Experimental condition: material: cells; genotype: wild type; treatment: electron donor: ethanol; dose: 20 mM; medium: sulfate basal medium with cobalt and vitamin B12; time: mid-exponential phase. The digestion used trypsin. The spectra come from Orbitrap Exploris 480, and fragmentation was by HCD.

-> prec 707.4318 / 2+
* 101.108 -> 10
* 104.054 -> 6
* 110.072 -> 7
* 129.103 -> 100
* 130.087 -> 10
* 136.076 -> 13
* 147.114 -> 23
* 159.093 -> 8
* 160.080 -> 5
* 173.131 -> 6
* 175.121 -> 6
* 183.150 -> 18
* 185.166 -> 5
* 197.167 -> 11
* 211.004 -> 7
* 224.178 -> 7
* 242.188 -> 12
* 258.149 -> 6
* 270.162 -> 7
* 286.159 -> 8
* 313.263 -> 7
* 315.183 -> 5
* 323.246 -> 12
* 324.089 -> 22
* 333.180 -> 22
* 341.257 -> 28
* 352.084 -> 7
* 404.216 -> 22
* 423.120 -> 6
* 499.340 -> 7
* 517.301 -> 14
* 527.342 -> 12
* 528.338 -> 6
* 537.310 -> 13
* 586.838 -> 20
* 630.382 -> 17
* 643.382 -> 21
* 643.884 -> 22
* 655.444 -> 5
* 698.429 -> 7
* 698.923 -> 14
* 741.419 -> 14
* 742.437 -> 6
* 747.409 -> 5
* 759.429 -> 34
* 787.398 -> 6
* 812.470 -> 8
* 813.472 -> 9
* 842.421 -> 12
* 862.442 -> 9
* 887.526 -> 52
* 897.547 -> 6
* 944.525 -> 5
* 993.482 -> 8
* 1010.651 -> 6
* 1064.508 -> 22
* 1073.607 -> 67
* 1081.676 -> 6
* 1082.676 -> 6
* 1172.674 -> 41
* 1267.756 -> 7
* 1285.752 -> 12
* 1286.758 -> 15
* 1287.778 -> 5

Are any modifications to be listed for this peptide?
No modification to report.

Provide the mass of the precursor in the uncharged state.
1412.849 Da. Working: subtract the proton mass 1.00728 from the m/z, then multiply by 2.

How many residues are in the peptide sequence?
Residue count: 12.

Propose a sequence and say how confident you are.
KLVWKELLAGEK
P(correct): 99%

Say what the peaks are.
a1 at 101.108, y1-H2O at 129.103, y1-NH3 at 130.087, y1 at 147.114, Imm-W at 159.093, b2-H2O at 224.178, b2 at 242.188, y2-H2O at 258.149, VW internal at 286.159, a3 at 313.263, WK internal at 315.183, b3-H2O at 323.246, y3 at 333.180, b3 at 341.257, y4 at 404.216, a4 at 499.340, y5 at 517.301, b4 at 527.342, y9^2 at 537.310, y10^2 at 586.838, y6 at 630.382, y11^2 at 643.382, y11^2 M+1 at 643.884, prec-H2O^2 at 698.429, prec-NH3^2 at 698.923, y7-H2O at 741.419, y7 at 759.429, y8 at 887.526, b8 at 1010.651, y9 at 1073.607, b9 at 1081.676, b9 M+1 at 1082.676, y10 at 1172.674, b11 at 1267.756, y11 at 1285.752, y11 M+1 at 1286.758

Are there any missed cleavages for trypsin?
2, C-terminal to K1 and K5.

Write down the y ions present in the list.
y1, y3, y4, y5, y6, y7, y8, y9, y10 and y11.

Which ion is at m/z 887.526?
m/z: 887.526 | Ion: y8 | Description: the last 8 residues (KELLAGEK), charge 1+

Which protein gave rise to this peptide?
isocitrate dehydrogenase (NADP(+)) (C3Y92_12950, A0A4P6HM41, Solidesulfovibrio carbinolicus), residues 38 to 49.